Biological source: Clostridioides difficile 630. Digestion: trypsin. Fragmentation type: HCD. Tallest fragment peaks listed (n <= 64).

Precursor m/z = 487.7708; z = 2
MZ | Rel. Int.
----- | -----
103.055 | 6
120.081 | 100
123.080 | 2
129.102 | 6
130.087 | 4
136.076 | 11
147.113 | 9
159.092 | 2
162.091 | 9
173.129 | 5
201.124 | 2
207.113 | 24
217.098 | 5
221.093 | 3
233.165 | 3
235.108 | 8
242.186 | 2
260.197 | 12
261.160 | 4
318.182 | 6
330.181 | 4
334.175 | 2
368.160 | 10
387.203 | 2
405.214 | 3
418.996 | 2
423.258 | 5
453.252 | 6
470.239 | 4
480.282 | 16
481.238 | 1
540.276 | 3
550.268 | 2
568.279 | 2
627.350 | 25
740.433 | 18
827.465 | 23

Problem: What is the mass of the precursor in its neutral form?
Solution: That works out to 973.527 Da: (m/z − 1.00728) × 2.

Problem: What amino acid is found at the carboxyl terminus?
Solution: K (lysine).

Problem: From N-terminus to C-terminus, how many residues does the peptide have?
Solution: 8 residues long.

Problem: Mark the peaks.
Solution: y1 +K = 147.113, y2 +L = 260.197, y3 +Y = 423.258, y4 +G = 480.282, y5 +F = 627.350, y6 +L = 740.433, y7 +S = 827.465, b2 +FS = 235.108, y1-H2O = 129.102, y1-NH3 = 130.087, y2-H2O = 242.186, b2-H2O = 217.098, b3-H2O = 330.181, a2 = 207.113, internal-SL-CO = 173.129, internal-SL = 201.124, internal-GY = 221.093, internal-LF-CO = 233.165, internal-LF = 261.160, internal-LFG = 318.182, internal-GYL = 334.175, internal-FGY = 368.160, internal-SLFG = 405.214, imm. F = 120.081, imm. Y = 136.076

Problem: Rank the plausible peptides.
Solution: FSLFGYLK (confidence 0.99)

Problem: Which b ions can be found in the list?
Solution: b2.

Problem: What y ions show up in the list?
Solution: y1, y2, y3, y4, y5, y6 and y7.

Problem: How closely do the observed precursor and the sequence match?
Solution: The m/z calculates to 487.7709, so the error is -0.3 ppm.

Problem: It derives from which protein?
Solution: Protein translocase subunit SecE (secE, Q18CE2), residues 15 to 22.